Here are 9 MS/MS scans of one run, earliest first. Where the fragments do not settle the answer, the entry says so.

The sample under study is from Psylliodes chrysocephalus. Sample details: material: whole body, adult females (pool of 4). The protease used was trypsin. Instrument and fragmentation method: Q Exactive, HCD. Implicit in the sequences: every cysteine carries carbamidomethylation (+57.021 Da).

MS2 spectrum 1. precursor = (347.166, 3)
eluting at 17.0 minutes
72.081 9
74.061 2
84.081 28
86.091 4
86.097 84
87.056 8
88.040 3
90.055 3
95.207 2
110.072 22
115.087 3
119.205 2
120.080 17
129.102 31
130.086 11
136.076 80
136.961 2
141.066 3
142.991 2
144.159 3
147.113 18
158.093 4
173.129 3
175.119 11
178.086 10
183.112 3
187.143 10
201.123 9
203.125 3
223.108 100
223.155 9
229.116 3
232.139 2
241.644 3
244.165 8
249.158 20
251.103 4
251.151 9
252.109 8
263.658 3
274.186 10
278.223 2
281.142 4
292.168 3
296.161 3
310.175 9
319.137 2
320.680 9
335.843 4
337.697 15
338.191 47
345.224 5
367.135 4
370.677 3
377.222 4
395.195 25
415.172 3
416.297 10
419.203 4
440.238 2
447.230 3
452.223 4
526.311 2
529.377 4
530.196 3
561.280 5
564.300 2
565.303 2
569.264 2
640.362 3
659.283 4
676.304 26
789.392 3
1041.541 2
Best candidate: SYLDNHYK (confidence 0.99)
Modifications: none | Protein: Mitochondrial-processing peptidase subunit beta (PSYICH_LOCUS8300, A0A9P0CSJ0) | Precursor neutral mass: 1038.476 Da
Fragment matches:
147.113,y1
74.061,y1 2+
310.175,y2
447.230,y3
561.280,y4
281.142,y4 2+
676.304,y5
789.392,y6
395.195,y6 2+
251.103,b2
129.102,y1-H2O
130.086,y1-NH3
659.283,y5-NH3
223.108,a2
201.123,int LD-CO
229.116,int LD
252.109,int NH
367.135,int DNH
415.172,int NHY
530.196,int DNHY
84.081,immonium K-NH3
86.097,immonium L/I
87.056,immonium N
88.040,immonium D
110.072,immonium H
136.076,immonium Y

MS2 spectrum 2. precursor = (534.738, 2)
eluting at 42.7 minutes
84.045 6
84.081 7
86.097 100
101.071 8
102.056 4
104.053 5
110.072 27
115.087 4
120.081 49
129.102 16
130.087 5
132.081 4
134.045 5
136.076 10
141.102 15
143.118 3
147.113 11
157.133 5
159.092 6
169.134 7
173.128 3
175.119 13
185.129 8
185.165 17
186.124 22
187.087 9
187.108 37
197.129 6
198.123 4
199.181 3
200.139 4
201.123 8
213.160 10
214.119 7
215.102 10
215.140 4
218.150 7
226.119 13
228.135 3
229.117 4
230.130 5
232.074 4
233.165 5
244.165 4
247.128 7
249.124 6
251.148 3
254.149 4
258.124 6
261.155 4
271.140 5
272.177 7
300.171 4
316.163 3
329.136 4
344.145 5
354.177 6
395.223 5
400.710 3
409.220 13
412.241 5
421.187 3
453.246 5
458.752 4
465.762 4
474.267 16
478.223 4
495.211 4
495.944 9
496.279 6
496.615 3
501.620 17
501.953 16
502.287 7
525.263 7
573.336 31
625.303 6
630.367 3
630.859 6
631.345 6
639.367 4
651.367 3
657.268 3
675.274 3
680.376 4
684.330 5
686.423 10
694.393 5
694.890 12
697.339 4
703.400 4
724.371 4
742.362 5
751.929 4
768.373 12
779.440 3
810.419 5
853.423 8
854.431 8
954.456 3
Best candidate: ACVEQSFID (confidence 0.85)
Modifications: only the fixed ones | Protein: E2 ubiquitin-conjugating enzyme (PSYICH_LOCUS2293, A0A9P0G622) | Precursor neutral mass: 1067.461 Da
Fragment matches:
134.045,y1
247.128,y2
232.074,b2
675.274,b6
229.117,y2-H2O
657.268,b6-H2O
84.045,immonium E-H2O
86.097,immonium L/I
101.071,immonium Q
102.056,immonium E
120.081,immonium F

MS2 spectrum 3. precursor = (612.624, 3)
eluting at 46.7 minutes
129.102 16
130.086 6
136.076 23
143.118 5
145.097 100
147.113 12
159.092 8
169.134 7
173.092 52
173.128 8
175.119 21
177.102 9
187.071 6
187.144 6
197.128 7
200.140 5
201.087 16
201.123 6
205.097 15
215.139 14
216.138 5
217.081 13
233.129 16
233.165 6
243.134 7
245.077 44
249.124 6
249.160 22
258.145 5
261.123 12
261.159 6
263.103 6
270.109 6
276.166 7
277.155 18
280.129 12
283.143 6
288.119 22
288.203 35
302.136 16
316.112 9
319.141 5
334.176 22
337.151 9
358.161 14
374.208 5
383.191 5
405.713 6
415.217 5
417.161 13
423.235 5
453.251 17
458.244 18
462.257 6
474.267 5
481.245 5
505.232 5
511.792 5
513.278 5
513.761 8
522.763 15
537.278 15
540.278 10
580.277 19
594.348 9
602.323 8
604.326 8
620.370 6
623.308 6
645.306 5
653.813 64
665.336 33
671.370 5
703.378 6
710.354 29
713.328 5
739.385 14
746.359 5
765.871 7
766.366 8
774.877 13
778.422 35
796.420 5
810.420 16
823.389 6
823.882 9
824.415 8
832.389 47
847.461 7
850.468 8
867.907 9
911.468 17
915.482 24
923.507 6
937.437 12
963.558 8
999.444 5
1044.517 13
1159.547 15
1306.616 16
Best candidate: TADEIFDEHLQNFTR (confidence 0.99)
Modifications: none | Protein: Endophilin-A (PSYICH_LOCUS9731, A0A9P0GBG8) | Precursor neutral mass: 1834.850 Da
Fragment matches:
175.119,y1
276.166,y2
423.235,y3
537.278,y4
665.336,y5
778.422,y6
915.482,y7
458.244,y7 2+
1044.517,y8
522.763,y8 2+
1159.547,y9
580.277,y9 2+
1306.616,y10
653.813,y10 2+
710.354,y11 2+
774.877,y12 2+
832.389,y13 2+
867.907,y14 2+
173.092,b2
288.119,b3
417.161,b4
513.761,y8-H2O 2+
765.871,y12-H2O 2+
766.366,y12-NH3 2+
823.389,y13-H2O 2+
823.882,y13-NH3 2+
270.109,b3-H2O
145.097,a2
187.071,int AD
215.139,int EI-CO
217.081,int DE-CO
233.165,int IF-CO
243.134,int EI
245.077,int DE
249.124,int FT
261.159,int IF
263.103,int FD
316.112,int ADE
358.161,int DEI
505.232,int DEIF

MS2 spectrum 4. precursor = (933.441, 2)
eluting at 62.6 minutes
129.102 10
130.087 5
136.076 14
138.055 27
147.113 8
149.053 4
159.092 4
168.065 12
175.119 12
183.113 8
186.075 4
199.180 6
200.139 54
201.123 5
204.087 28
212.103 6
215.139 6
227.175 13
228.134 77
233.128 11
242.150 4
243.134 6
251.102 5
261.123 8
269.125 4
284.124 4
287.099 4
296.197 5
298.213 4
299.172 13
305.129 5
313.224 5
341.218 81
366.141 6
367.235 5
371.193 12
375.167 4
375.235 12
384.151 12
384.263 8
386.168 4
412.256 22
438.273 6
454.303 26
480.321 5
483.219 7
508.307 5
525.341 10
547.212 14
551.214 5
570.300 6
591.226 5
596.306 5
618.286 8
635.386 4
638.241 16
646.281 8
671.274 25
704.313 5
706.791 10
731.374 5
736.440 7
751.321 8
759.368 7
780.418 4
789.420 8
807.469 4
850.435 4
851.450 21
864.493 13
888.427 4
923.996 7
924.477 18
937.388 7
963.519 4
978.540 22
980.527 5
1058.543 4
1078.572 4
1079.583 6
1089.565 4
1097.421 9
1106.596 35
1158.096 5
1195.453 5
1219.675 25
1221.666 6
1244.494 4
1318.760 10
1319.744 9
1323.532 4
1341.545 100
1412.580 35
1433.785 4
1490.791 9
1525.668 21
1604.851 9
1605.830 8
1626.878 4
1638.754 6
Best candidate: NIILAPFCGEISCEDK (confidence 0.99)
Modifications: only the fixed ones | Protein: Bifunctional glutamate/proline--tRNA ligase (PSYICH_LOCUS12295, A0A9P0GDY6) | Precursor neutral mass: 1864.867 Da
Fragment matches:
147.113,y1
551.214,y4
638.241,y5
751.321,y6
937.388,y8
1097.421,y9
1244.494,y10
1341.545,y11
671.274,y11 2+
1412.580,y12
706.791,y12 2+
1525.668,y13
1638.754,y14
228.134,b2
341.218,b3
454.303,b4
525.341,b5
129.102,y1-H2O
130.087,y1-NH3
1323.532,y11-H2O
508.307,b5-NH3
200.139,a2
313.224,a3
183.113,int IS-H2O
199.180,int II-CO
201.123,int IS
215.139,int EI-CO
227.175,int II
243.134,int EI
298.213,int ILA
591.226,int PFCGE
Probable second peptide in the scan: YPNGDVIQNGATFLSIR, 2+, precursor 932.98. Ions: y1 175.119, b2 261.123, b3 375.167, y3 375.235, b5 547.212, y5 635.386, b6 646.281, b7 759.368, y7 807.469, y8 864.493, y9 978.540, y10 1106.596, y11 1219.675, y14 1490.791

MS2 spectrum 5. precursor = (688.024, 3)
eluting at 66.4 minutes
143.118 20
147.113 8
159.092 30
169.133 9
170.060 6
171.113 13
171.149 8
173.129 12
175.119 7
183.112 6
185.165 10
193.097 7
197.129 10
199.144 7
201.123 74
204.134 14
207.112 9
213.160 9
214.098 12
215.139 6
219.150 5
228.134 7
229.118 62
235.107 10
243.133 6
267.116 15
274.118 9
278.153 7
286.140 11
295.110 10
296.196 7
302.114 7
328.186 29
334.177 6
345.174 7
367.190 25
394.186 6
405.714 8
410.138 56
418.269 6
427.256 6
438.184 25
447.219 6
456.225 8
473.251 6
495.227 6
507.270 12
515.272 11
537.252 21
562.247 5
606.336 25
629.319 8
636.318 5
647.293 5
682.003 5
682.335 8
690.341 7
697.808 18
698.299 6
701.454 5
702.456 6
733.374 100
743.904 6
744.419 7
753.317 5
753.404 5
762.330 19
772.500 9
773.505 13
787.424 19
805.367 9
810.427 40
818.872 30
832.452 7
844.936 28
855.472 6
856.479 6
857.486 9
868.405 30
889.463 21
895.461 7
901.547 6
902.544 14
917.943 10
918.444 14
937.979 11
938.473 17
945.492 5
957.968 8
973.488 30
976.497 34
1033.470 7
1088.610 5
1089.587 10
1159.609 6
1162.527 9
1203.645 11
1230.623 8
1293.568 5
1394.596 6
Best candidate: GHAGALVFGYLSGVPVVCMK (confidence 0.99)
Modifications: only the fixed ones | Precursor neutral mass: 2061.050 Da
Fragment matches:
147.113,y1
278.153,y2
438.184,y3
537.252,y4
636.318,y5
733.374,y6
367.190,y6 2+
889.463,y8
976.497,y9
1089.587,y10
394.186,b5
507.270,b6
606.336,b7
753.404,b8
810.427,b9
405.714,b9 2+
973.488,b10
1230.623,b13
945.492,a10
296.196,int VPV
334.177,int GYL
456.225,int PVVC

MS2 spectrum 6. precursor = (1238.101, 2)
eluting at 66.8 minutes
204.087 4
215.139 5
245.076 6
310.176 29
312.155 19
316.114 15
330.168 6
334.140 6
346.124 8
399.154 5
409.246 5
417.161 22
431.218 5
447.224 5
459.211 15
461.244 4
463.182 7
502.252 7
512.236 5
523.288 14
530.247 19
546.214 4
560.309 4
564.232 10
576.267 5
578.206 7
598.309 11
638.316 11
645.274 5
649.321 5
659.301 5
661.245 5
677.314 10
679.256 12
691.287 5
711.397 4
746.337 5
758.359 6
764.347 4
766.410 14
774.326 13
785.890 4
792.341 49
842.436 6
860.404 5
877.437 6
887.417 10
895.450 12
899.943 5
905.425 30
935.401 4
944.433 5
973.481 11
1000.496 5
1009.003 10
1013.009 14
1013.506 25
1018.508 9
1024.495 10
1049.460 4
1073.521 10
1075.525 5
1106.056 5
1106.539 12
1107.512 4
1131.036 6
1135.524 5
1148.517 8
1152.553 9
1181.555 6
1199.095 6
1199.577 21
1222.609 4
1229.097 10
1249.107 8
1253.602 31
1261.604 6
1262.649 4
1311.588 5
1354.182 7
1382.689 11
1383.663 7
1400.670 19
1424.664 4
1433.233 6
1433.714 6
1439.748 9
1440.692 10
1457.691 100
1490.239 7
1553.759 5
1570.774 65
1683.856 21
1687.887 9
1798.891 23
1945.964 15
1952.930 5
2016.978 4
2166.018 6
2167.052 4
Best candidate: ITDEAFDILGFTQEEKDNVYK (confidence 0.50) / LTDEAFDILGFTQEEKDNVYK (confidence 0.50)
These differ only by I and L, which have the same mass.
Precursor neutral mass: 2474.187 Da
Fragment matches, assuming the first:
310.176,y2
409.246,y3
523.288,y4
638.316,y5
766.410,y6
895.450,y7
1024.495,y8
1152.553,y9
1253.602,y10
1400.670,y11
1457.691,y12
1570.774,y13
785.890,y13 2+
1683.856,y14
842.436,y14 2+
1798.891,y15
899.943,y15 2+
1945.964,y16
973.481,y16 2+
2016.978,y17
1009.003,y17 2+
1073.521,y18 2+
1131.036,y19 2+
1181.555,y20 2+
215.139,b2
330.168,b3
459.211,b4
530.247,b5
677.314,b6
792.341,b7
905.425,b8
1018.508,b9
1075.525,b10
1222.609,b11
1952.930,b17
2166.018,b19
877.437,y7-H2O
1135.524,y9-NH3
1383.663,y11-NH3
1553.759,y13-NH3
312.155,b3-H2O
512.236,b5-H2O
659.301,b6-H2O
774.326,b7-H2O
887.417,b8-H2O
1000.496,b9-H2O
1433.714,b13-H2O
502.252,a5
649.321,a6
764.347,a7
1229.097,prec-H2O 2+
245.076,int DE
316.114,int DEA
334.140,int AFD
346.124,int TDE
417.161,int TDEA
447.224,int AFDI
463.182,int DEAF

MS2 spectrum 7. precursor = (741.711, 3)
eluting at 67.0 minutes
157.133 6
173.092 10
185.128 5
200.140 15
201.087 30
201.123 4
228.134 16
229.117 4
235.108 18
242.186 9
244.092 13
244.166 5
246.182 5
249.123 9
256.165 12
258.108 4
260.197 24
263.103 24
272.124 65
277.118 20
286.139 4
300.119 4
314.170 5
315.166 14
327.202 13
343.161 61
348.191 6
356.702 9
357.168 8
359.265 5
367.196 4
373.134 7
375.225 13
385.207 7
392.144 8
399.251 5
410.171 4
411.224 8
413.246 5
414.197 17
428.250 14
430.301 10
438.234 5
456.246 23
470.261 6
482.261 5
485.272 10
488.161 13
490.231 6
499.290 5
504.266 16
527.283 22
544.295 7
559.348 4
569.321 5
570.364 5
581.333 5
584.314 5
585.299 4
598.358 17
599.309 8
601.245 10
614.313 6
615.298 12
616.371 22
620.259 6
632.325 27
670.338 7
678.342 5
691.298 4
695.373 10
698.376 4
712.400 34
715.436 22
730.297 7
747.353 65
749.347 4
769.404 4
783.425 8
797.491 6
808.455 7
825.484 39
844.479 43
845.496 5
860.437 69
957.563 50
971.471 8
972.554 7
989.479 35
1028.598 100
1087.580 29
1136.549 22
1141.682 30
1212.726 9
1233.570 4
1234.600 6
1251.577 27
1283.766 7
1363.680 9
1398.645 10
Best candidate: LKENINIFDFELDQEDIK (confidence 0.99)
Modifications: none | Protein: NADP-dependent oxidoreductase domain-containing protein (PSYICH_LOCUS6435, A0A9P0CMC3) | Precursor neutral mass: 2222.111 Da
Fragment matches:
260.197,y2
375.225,y3
504.266,y4
632.325,y5
747.353,y6
860.437,y7
989.479,y8
1136.549,y9
1251.577,y10
1398.645,y11
242.186,b2
485.272,b4
598.358,b5
712.400,b6
356.702,b6 2+
825.484,b7
413.246,b7 2+
972.554,b8
1087.580,b9
544.295,b9 2+
1363.680,b11
614.313,y5-H2O
615.298,y5-NH3
971.471,y8-H2O
1233.570,y10-H2O
581.333,b5-NH3
695.373,b6-NH3
348.191,b6-NH3 2+
808.455,b7-NH3
570.364,a5
797.491,a7
373.134,int DQE
392.144,int DFE
410.171,int FDF
488.161,int DQED
490.231,int NIFD
Probable second peptide in the scan: AEAAIAIEVGEALVK, 2+, precursor 742.42. Ions: b2 201.087, y2 246.182, b3 272.124, b4 343.161, y3 359.265, y4 430.301, b5 456.246, b6 527.283, y5 559.348, y6 616.371, y7 715.436, y8 844.479, y9 957.563, y10 1028.598, y11 1141.682, y12 1212.726, y13 1283.766

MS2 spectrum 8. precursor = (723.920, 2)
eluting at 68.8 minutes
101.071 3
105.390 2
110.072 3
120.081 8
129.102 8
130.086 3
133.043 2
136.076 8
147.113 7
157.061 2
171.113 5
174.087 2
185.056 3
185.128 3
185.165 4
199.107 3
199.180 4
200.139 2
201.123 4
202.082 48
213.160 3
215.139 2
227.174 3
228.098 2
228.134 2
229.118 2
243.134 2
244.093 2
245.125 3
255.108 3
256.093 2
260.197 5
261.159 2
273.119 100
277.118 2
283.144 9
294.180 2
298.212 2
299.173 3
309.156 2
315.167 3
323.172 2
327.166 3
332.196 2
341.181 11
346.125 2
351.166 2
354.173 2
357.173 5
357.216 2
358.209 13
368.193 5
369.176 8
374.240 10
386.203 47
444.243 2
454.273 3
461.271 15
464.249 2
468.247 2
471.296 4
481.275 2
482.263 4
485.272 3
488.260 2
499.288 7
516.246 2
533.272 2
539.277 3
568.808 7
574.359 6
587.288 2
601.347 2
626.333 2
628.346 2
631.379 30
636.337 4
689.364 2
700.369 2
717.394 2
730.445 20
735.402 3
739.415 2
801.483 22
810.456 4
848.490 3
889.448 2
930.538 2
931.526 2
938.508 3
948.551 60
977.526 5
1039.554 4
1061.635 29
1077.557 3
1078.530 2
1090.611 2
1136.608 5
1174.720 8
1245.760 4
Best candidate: SNALIFAVGLSNLK (confidence 0.99)
Modifications: none | Protein: Uncharacterized protein (PSYICH_LOCUS4384, A0A9P0CR35) | Precursor neutral mass: 1445.825 Da
Fragment matches:
147.113,y1
260.197,y2
374.240,y3
461.271,y4
574.359,y5
631.379,y6
730.445,y7
801.483,y8
948.551,y9
1061.635,y10
1174.720,y11
1245.760,y12
202.082,b2
273.119,b3
386.203,b4
499.288,b5
717.394,b7
129.102,y1-H2O
130.086,y1-NH3
357.216,y3-NH3
444.243,y4-NH3
930.538,y9-H2O
931.526,y9-NH3
185.056,b2-NH3
255.108,b3-H2O
256.093,b3-NH3
368.193,b4-H2O
369.176,b4-NH3
481.275,b5-H2O
482.263,b5-NH3
628.346,b6-H2O
700.369,b7-NH3
174.087,a2
245.125,a3
358.209,a4
471.296,a5
171.113,int AV
185.128,int AL
199.180,int LI-CO
200.139,int NL-CO
201.123,int LS
227.174,int LI
228.134,int NL
261.159,int IF
298.212,int ALI
299.173,int NAL
315.167,int LSN
332.196,int IFA
120.081,immonium F

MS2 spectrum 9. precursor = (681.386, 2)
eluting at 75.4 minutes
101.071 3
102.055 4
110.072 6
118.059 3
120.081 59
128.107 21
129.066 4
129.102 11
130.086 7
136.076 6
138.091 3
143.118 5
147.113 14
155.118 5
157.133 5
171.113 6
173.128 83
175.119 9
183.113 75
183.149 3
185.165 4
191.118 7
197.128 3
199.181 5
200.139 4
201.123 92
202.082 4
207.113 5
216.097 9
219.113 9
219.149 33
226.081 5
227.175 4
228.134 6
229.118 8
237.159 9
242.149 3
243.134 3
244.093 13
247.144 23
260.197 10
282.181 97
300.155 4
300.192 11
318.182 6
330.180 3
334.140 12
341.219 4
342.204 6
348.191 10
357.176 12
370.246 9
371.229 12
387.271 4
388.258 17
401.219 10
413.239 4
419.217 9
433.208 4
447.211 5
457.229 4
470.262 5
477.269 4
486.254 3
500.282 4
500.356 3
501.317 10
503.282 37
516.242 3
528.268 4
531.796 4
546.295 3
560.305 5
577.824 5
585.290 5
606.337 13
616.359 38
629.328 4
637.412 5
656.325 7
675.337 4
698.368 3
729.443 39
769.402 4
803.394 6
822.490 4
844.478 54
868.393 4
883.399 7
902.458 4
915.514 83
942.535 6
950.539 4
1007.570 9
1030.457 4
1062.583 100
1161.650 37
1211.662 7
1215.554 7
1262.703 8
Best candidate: VTVFADLLDQIK (confidence 0.99)
Modifications: none | Protein: Uncharacterized protein (PSYICH_LOCUS438, A0A9P0CI15) | Precursor neutral mass: 1360.757 Da
Fragment matches:
147.113,y1
260.197,y2
388.258,y3
503.282,y4
844.478,y7
915.514,y8
1062.583,y9
531.796,y9 2+
1161.650,y10
1262.703,y11
201.123,b2
300.192,b3
129.102,y1-H2O
130.086,y1-NH3
370.246,y3-H2O
371.229,y3-NH3
486.254,y4-NH3
183.113,b2-H2O
282.181,b3-H2O
500.282,b5-H2O
173.128,a2
191.118,int FA-CO
199.181,int LL-CO
219.113,int FA
219.149,int VF-CO
227.175,int LL
229.118,int DL
242.149,int QI
247.144,int VF
300.155,int ADL
318.182,int VFA
330.180,int TVF-H2O
334.140,int FAD
342.204,int DLL
348.191,int TVF
357.176,int LDQ
413.239,int ADLL
433.208,int VFAD
457.229,int DLLD
470.262,int LLDQ
101.071,immonium Q
120.081,immonium F
Probable second peptide in the scan: NEPWNGGILAINSFGFGGANAHIVLR, 4+, precursor 681.86. Ions: y1 175.119, b2 244.093, y3 387.271, y4 500.356, y5 637.412, y7 822.490, b8 868.393, y10 1007.570, y12 1211.662